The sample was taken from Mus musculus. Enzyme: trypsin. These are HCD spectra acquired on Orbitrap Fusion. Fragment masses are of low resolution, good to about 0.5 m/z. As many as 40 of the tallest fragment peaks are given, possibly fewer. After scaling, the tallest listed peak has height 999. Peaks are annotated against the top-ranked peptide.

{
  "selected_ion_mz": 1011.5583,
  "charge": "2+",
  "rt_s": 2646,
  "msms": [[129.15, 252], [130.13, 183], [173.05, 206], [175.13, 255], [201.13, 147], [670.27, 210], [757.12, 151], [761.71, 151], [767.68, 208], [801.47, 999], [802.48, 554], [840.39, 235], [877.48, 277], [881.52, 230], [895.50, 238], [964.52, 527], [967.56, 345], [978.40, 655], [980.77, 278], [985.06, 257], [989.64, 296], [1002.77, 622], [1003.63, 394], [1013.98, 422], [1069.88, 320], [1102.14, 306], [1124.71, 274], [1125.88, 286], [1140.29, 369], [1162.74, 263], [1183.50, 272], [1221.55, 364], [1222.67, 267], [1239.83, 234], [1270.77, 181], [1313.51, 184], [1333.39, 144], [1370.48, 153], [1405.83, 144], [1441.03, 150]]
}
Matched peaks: 175.13 = y1 +R, 801.47 = y7, 881.52 = b9, 978.40 = b10 +P, 1221.55 = b12 +QD, 1405.83 = y13-NH3, 1002.77 = p-H2O 2+, 802.48 = y7 iso1, 1222.67 = b12 iso1
Call: LISASQPALPQDGAQTLRR
Confidence: weak, 60%
Alternative assignments: none close